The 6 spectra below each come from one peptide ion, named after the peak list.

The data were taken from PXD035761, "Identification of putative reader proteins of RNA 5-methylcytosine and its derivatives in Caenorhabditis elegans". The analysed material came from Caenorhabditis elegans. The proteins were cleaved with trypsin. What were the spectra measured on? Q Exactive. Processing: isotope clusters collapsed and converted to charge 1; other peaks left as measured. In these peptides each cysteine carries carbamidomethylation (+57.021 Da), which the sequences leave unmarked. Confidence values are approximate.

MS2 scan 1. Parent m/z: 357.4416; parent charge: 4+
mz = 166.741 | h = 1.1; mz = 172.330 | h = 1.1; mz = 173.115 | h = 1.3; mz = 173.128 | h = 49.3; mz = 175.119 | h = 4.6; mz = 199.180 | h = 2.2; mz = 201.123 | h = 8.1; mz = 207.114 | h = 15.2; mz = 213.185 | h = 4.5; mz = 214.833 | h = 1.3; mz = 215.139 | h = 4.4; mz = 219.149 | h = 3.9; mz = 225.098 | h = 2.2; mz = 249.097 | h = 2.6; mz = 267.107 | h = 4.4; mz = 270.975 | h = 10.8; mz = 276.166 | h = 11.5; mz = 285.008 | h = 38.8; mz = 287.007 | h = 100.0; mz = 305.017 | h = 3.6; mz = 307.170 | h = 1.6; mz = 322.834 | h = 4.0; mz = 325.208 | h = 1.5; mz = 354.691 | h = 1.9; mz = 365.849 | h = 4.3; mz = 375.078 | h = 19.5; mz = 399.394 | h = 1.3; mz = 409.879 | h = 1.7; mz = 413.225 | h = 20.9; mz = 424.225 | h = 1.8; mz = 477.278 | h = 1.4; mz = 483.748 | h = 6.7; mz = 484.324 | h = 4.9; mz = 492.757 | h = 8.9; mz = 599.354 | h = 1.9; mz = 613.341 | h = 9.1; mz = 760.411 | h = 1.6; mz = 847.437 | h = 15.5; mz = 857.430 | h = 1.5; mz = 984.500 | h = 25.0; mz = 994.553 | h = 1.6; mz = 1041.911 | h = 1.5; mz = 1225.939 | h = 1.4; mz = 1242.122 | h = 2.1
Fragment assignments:
y1 175.119
y2 276.166
y3 413.225
y3++ 207.114
y5 613.341
y5++ 307.170
y6 760.411
y7 847.437
y7++ 424.225
y8 984.500
y8++ 492.757
b2 201.123
y8-H2O++ 483.748
a2 173.128
HS internal 225.098
EH-H2O internal 249.097
EH internal 267.107
Proposed peptides:
* SLLEHSFSIHTR, confident, 99%
PTMs: none
Monoisotopic mass: 1425.7365 Da
Matched intensity: 46%
Bond coverage: 8 of 11

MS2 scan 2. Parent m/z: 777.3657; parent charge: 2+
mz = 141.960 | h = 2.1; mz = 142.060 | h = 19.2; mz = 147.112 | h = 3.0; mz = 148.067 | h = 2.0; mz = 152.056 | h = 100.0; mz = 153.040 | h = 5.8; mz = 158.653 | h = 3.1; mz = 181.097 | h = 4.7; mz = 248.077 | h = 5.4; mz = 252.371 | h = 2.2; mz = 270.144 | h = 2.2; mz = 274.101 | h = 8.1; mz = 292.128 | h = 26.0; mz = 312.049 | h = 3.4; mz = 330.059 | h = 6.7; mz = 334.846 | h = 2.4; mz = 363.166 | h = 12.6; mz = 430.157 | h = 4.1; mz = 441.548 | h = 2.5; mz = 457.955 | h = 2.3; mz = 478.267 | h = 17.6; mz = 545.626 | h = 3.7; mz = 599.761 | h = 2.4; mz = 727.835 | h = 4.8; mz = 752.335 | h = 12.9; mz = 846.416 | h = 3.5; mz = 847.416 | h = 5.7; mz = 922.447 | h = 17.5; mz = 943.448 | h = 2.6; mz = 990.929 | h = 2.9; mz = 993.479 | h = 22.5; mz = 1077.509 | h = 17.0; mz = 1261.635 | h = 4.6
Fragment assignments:
y1 147.112
y4 478.267
y7 752.335
y9 922.447
y10 993.479
b3 274.101
b5-H2O 430.157
Proposed peptides:
* SADSSIAGLGGCPYAK, fairly confident, 90%
PTMs: only the fixed ones
Monoisotopic mass: 1552.7192 Da
Matched intensity: 26%
Bond coverage: 6 of 15

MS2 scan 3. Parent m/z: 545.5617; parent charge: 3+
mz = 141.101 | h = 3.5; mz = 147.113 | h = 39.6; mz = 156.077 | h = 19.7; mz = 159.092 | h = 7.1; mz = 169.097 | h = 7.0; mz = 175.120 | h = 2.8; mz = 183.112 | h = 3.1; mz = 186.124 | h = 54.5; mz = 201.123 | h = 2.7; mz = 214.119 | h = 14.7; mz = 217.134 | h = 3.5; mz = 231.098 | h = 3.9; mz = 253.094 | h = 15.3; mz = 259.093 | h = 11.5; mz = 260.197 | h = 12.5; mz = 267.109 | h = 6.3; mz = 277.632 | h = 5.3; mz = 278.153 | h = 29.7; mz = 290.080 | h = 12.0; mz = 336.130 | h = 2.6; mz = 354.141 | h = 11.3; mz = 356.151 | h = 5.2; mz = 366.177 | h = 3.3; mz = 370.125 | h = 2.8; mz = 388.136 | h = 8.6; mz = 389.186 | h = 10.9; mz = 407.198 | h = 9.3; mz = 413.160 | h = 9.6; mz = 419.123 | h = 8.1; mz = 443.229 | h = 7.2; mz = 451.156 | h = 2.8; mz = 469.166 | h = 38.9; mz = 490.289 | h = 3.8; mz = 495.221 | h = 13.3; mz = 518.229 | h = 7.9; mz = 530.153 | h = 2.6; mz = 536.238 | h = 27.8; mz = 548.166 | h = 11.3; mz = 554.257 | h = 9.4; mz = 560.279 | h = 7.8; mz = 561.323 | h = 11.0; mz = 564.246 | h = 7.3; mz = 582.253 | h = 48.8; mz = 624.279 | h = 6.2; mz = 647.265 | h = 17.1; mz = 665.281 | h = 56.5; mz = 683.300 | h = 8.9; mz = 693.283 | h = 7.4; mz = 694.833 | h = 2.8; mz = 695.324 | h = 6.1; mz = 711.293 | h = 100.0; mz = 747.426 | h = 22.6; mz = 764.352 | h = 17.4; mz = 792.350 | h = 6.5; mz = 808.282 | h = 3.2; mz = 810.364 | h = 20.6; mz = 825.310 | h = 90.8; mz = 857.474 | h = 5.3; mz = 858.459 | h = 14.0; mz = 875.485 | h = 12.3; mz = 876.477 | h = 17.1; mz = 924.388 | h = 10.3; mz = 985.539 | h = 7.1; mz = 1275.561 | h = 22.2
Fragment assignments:
y1 147.113
y2 278.153
y3 407.198
y4 536.238
y5 665.281
y6 825.310
y6++ 413.160
y7 924.388
b3 354.141
b4 469.166
b5 582.253
b6 711.293
b6++ 356.151
b7 810.364
y3-H2O 389.186
y4-H2O 518.229
y5-H2O 647.265
y6-NH3 808.282
b3-H2O 336.130
b4-H2O 451.156
b5-H2O 564.246
b6-H2O 693.283
b7-H2O 792.350
a5 554.257
a6 683.300
EE-CO internal 231.098
HD internal 253.094
EE internal 259.093
EH internal 267.109
CE internal 290.080
HDL internal 366.177
EEE-H2O internal 370.125
EEE internal 388.136
CEE internal 419.123
EHDL internal 495.221
CEEE internal 548.166
Proposed peptides:
* SEHDLEVCEEEMK, confident, 99%
PTMs: only the fixed ones
Monoisotopic mass: 1633.6600 Da
Matched intensity: 69%
Bond coverage: 10 of 12

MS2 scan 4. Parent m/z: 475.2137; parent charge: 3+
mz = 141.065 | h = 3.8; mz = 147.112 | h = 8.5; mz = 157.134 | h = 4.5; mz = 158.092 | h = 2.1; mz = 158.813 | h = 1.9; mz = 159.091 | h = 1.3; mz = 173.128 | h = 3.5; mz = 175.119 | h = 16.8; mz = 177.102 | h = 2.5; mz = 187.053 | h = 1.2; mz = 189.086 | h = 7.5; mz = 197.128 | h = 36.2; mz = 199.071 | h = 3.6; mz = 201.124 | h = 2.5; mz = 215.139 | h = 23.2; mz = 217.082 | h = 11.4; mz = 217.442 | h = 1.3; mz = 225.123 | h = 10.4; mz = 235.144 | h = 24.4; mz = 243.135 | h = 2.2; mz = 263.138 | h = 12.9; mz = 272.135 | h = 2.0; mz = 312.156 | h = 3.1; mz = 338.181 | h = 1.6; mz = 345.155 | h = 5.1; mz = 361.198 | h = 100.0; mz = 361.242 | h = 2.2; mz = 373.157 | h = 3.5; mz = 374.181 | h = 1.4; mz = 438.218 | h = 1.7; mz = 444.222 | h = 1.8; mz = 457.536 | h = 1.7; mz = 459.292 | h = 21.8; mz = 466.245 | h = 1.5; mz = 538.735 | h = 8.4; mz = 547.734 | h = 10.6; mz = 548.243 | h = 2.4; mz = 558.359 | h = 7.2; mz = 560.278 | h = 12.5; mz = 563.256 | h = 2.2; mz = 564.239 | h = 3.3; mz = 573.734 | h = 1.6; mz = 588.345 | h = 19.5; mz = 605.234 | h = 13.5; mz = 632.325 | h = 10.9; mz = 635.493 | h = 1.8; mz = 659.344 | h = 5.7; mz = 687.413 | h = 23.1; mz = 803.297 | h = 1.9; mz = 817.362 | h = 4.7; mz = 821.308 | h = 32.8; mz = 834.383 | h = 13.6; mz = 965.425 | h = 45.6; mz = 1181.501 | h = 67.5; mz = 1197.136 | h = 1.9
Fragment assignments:
y1 175.119
y2 361.198
y4 632.325
y5++ 374.181
y6 834.383
y7 965.425
y8++ 547.734
y9 1181.501
b2 243.135
y1-NH3 158.092
y6-NH3 817.362
y8-H2O++ 538.735
b2-H2O 225.123
b3-H2O 312.156
a2 215.139
LS-CO internal 173.128
SE-CO internal 189.086
SE-H2O internal 199.071
LS internal 201.124
SE internal 217.082
DR internal 272.135
imm. W 159.091
Proposed peptides:
* ELSEMSDRDWR, confident, 99%
PTMs: none
Monoisotopic mass: 1422.6198 Da
Matched intensity: 57%
Bond coverage: 8 of 10

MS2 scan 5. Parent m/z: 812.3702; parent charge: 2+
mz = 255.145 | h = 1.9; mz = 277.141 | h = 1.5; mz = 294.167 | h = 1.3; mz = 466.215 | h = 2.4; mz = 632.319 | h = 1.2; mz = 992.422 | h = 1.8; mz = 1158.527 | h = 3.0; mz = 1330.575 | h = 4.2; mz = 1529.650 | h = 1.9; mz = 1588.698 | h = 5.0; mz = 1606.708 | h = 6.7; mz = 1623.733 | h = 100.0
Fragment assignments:
y5 632.319
y9 1158.527
y11 1330.575
b2 294.167
b4 466.215
b8 992.422
y2-NH3 255.145
b2-NH3 277.141
parent 1623.733
Proposed peptides:
* HRGDYYAEISCPR, fairly confident, 90%
PTMs: only the fixed ones
Monoisotopic mass: 1622.7260 Da
Matched intensity: 90%
Bond coverage: 3 of 12

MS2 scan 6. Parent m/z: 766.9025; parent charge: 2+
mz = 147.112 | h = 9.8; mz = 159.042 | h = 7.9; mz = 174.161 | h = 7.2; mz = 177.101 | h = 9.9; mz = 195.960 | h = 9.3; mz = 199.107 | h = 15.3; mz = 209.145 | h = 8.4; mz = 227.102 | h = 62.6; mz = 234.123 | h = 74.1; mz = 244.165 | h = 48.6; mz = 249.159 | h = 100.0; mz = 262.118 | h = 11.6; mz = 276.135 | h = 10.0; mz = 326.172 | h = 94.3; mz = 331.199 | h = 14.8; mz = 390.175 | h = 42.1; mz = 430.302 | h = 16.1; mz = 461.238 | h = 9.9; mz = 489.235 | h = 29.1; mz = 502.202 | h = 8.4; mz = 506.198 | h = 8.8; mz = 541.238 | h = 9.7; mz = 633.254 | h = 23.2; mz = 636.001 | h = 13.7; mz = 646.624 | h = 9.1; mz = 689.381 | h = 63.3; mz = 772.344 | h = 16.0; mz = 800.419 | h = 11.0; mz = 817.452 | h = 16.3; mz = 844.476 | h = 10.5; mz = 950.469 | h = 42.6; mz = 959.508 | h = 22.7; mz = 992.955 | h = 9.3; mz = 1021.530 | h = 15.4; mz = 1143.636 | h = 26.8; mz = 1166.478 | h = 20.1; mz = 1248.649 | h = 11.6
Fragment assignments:
y1 147.112
y4 430.302
y8 844.476
y9 959.508
y11 1143.636
b2 262.118
b3 390.175
a2 234.123
Proposed peptides:
* NFQALDEGDIAVLK, fairly confident, 90%
PTMs: none
Monoisotopic mass: 1531.7882 Da
Matched intensity: 23%
Bond coverage: 6 of 13